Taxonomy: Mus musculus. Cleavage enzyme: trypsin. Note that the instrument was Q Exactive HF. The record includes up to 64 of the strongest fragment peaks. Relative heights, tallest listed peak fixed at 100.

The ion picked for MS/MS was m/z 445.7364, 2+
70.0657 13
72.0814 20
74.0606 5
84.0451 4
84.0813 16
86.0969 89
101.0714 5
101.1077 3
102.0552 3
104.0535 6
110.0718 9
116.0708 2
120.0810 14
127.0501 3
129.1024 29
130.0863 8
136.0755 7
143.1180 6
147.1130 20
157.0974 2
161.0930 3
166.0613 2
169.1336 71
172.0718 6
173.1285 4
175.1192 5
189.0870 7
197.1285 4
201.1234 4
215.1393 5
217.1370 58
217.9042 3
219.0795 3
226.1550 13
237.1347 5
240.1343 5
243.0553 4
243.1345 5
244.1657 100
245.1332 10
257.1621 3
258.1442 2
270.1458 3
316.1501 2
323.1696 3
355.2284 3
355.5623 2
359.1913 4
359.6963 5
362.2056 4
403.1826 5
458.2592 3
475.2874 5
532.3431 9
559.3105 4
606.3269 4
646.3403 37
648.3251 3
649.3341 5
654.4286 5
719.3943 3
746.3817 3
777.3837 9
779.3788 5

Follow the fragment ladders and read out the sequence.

The neutral mass calculated from the precursor m/z 445.7364 and charge 2+ is 889.458 Da.

The y series is read from the C-terminus and starts from water plus a proton (19.018):
y1 147.1130: +128.0952 = K
y2 244.1657: +97.0527 = P
y3 359.1913: +115.0256 = D
y4 458.2592: +99.0679 = V
y5 559.3105: +101.0513 = T
y6 646.3403: +87.0298 = S
y7 777.3837: +131.0434 = M
Delta mass, final y ion to intact peptide (MH+): 113.08 = L/I

LMSTVDPK matches; calculated mass 889.458 Da. Note that the steps do not separate L from I.

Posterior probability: 0.99
Matched peaks: 70.07 Imm-P, 72.08 Imm-V, 74.06 Imm-T, 84.08 Imm-K-NH3, 86.10 Imm-L/I, 101.11 Imm-K, 104.05 Imm-M, 129.10 y1-H2O, 130.09 y1-NH3, 147.11 y1, 161.09 internal ST-CO, 173.13 internal TV-CO, 189.09 internal ST, 201.12 internal TV, 217.14 a2, 219.08 internal MS, 226.16 y2-H2O, 244.17 y2, 245.13 b2, 316.15 internal TVD, 359.19 y3, 403.18 internal STVD, 458.26 y4, 559.31 y5, 646.34 y6, 777.38 y7